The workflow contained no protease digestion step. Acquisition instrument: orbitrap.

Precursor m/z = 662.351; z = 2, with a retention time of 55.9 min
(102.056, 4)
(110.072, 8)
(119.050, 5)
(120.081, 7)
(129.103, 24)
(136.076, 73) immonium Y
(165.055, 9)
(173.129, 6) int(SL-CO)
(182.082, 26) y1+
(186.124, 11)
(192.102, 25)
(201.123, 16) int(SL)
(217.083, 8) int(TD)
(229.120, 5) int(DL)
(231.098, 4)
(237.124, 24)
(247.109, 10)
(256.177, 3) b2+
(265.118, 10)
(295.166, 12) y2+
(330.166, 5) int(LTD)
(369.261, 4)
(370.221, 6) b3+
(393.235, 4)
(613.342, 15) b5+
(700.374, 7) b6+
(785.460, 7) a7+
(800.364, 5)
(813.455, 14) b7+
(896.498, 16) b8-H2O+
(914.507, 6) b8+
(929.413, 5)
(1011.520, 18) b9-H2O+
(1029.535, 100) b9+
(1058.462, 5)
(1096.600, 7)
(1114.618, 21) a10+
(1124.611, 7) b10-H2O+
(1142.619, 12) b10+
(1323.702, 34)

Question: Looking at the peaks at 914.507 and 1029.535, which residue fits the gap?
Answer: Observed 115.028, residue mass 115.027, matched to aspartate (D).

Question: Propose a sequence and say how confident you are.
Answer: RVNKDSLTDLY (99%)

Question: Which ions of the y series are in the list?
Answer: y1 and y2.

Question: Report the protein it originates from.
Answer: Ashwin (C2orf49, Q9BVC5), residues 43 to 53.

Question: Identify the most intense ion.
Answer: At m/z 1029.535 the ion is b9+, which denotes the first 9 residues (RVNKDSLTD), charge 1+.